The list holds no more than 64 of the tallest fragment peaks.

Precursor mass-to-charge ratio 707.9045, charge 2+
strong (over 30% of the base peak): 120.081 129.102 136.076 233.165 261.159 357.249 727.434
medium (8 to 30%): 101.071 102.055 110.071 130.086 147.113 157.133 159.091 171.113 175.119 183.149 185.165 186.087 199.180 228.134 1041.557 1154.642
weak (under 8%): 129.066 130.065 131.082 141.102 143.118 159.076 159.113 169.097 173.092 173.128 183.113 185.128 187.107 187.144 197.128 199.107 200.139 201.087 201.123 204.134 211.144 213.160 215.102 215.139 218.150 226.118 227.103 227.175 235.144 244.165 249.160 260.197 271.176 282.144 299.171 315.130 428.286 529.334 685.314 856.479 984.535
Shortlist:
* FLIGGAEPTTAPLK | 0.99
Modified residues: none | Calculated monoisotopic mass: 1413.7868 Da | Mass error: +5.4 ppm | Bond coverage: 10 of 13 | Neutral mass: 1413.794 Da | Residues whose order the peaks leave open: F1-L2, G5-A6, P8-T9
Fragment assignments:
101.071 → GA-CO internal
102.055 → imm. E
120.081 → imm. F
129.066 → GA internal
129.102 → y1-H2O
130.086 → y1-NH3
141.102 → AP-CO internal
143.118 → IG-CO internal
147.113 → y1
169.097 → AP internal
171.113 → IG internal
173.092 → TA internal
183.149 → PL-CO internal
186.087 → GGA internal
199.107 → PT internal
199.180 → LI-CO internal
201.087 → AE internal
211.144 → PL internal
227.103 → EP internal
227.175 → LI internal
228.134 → IGG internal
233.165 → a2
260.197 → y2
261.159 → b2
299.171 → IGGA internal
315.130 → GGAE internal
357.249 → y3
428.286 → y4
529.334 → y5
727.434 → y7
856.479 → y8
984.535 → y10
1041.557 → y11
1154.642 → y12

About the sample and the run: Cleaved with trypsin. Setup: Q Exactive, HCD.